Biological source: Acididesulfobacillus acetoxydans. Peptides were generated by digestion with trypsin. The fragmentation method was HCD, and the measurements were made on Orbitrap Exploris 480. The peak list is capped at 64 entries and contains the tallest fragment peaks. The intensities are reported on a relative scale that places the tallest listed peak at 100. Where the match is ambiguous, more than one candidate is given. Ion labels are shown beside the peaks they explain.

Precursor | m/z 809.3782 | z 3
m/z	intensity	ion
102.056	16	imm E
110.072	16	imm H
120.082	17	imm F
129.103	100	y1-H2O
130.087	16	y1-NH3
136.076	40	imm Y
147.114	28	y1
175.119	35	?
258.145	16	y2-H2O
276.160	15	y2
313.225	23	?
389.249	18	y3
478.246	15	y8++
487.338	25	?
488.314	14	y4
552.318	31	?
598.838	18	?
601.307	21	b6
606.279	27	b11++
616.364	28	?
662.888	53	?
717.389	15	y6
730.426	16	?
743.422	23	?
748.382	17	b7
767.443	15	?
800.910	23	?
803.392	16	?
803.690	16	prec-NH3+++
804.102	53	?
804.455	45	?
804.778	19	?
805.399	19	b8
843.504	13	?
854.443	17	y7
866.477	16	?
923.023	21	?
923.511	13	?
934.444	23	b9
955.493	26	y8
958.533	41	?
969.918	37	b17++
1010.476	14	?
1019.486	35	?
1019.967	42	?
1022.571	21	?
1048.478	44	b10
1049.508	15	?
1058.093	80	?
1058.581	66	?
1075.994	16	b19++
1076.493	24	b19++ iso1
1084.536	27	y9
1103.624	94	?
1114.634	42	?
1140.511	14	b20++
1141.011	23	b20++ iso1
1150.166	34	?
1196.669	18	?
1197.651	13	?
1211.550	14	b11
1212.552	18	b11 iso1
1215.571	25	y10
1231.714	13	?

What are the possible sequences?
SRATNAFGENYMETHNDVLEK (99%)
Likely co-fragmented peptide: KAIAQAIEQKDKPYLQDLAKR/3 at m/z 809.80, with 175.12 (y1); 313.23 (b3); 487.34 (y4); 730.43 (y6); 1103.62 (y9); 1196.67 (b11)